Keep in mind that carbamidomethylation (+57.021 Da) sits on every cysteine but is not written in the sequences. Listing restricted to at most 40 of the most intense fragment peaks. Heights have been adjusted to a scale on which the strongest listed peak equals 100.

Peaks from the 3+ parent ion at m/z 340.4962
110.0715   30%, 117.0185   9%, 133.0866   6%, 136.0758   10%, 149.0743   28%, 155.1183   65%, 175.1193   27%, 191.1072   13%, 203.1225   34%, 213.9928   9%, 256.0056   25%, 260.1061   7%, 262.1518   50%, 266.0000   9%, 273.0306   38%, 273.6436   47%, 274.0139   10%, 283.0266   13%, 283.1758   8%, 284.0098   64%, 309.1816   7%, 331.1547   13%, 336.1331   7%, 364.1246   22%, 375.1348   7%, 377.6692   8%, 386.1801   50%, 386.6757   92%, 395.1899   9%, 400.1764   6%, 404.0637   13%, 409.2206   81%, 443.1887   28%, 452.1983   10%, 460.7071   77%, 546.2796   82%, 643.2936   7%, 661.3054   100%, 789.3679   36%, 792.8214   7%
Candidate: VMQDHFSR
Probability: 0.99
Not ruled out: none close
Theoretical neutral mass: 1018.4654 Da
Precursor mass error: +1.3 ppm
Share of listed intensity explained: 65%
Bond coverage: 7 of 7
Protein: Clusterin (CLU, P10909)
Protein positions: 175-182
Protein's organism: Homo sapiens
Fragment matches:
- y1, 175.1193
- y2, 262.1518
- y3, 409.2206
- y4, 546.2796
- y4++, 273.6436
- y5, 661.3054
- y5++, 331.1547
- y6, 789.3679
- y6++, 395.1899
- y7++, 460.7071
- y5-H2O, 643.2936
- y6-H2O++, 386.1801
- y6-NH3++, 386.6757
- y7-NH3++, 452.1983
- a2, 203.1225
- int MQ, 260.1061
- int MQD, 375.1348
- H immonium, 110.0715

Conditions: Species: Homo sapiens. Fragmentation by HCD.